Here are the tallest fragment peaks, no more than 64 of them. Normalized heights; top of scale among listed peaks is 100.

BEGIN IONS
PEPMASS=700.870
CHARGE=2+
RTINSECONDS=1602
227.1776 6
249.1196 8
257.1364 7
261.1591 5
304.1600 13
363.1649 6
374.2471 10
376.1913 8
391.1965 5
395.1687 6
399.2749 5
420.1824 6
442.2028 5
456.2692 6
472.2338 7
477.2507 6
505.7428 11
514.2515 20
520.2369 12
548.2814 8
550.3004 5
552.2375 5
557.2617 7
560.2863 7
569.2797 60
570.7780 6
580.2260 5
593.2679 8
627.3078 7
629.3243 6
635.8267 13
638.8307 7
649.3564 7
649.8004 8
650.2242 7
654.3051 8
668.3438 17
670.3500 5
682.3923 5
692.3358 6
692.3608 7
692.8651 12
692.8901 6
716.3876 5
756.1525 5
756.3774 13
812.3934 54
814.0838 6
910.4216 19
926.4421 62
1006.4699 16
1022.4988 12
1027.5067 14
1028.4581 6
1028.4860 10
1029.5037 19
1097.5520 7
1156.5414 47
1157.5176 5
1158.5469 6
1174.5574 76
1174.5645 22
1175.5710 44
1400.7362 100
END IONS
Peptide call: LIFTNGSVGHAER
Estimated probability: 99%
PTMs: none; Calculated mass: 1399.7208 Da; Explained intensity: 51%; Backbone bonds with an ion: 7 of 12; Taxon: Caulobacter vibrioides
Peak labels: 304.1600 y2, 569.2797 y5, 668.3438 y6, 812.3934 y8, 926.4421 y9, 1027.5067 y10, 514.2515 y10++, 1174.5574 y11, 227.1776 b2, 374.2471 b3, 1097.5520 b11, 505.7428 y10-NH3++, 1156.5414 y11-H2O, 1157.5176 y11-NH3, 629.3243 b6-NH3, 692.3608 precursor-NH3++, 261.1591 internal IF, 363.1649 internal FTN, 395.1687 internal GHAE, 1175.5710 y11 isotope

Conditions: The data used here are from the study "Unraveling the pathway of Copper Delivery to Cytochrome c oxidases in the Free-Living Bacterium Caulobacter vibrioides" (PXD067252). The sample analysed here came from Caulobacter vibrioides NA1000. Conditions of this sample: strain: NA1000; material: whole cells. Protein digestion was performed with trypsin. Analysis was carried out on timsTOF Pro.